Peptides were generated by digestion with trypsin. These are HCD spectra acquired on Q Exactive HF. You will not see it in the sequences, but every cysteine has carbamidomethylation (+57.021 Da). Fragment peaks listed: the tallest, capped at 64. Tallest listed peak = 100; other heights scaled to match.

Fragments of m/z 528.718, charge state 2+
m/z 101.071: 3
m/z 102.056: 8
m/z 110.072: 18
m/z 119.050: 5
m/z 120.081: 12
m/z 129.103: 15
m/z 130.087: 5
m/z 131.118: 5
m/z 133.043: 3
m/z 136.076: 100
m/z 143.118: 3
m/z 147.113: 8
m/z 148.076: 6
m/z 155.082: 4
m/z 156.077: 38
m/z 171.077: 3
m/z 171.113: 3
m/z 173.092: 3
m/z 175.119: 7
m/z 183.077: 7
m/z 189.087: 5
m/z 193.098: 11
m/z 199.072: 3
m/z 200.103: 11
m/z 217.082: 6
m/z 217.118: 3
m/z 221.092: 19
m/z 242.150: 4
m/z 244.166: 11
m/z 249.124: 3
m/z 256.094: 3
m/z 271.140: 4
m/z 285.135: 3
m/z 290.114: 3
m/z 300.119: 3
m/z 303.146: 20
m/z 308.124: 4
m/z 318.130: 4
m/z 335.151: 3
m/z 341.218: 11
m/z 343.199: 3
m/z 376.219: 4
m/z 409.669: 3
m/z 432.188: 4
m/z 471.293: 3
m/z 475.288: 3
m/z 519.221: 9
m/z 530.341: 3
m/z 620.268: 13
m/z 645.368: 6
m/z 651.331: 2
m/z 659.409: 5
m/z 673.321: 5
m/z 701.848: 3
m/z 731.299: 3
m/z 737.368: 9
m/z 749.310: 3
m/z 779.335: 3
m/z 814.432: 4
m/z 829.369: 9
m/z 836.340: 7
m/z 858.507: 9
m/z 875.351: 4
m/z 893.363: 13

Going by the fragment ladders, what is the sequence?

Precursor neutral mass is 1055.421 Da (m/z 528.718, charge state 2+).

y ions read from the C-terminal end; the starting point is water plus a proton (19.018):
y1 156.077: +137.059 = H
y2 303.146: +147.069 = F
y3 432.188: +129.042 = E
y4 519.221: +87.033 = S
y5 620.268: +101.047 = T
y6 749.310: +129.042 = E
y7 836.340: +87.030 = S
y8 893.363: +57.023 = G
Gap from the last y ion to MH+: 163.07 = Y

b-ion series, N-terminus onward, starting at 1.007 (a proton):
b2 221.092: +220.085 = a gap that may be G + Y (this step gives no order)
b3 308.124: +87.032 = S

YGSETSEFH, calculated mass 1055.420 Da, is the peptide that was matched.

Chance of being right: 99%
Annotation: Y immonium 136.076, y1 156.077, y2 303.146, b2 221.092, H immonium 110.072, y8 893.363, y5 620.268, F immonium 120.081, a2 193.098, y4 519.221, E immonium 102.056, y7 836.340, internal-SE 217.082, internal-TS 189.087, y8-H2O 875.351, y3 432.188, b3 308.124, internal-SET 318.130, y6-H2O 731.299, y2-H2O 285.135, internal-TS-H2O 171.077, y6 749.310, b3-H2O 290.114, internal-SE-H2O 199.072, internal-SET-H2O 300.119, y7-H2O++ 409.669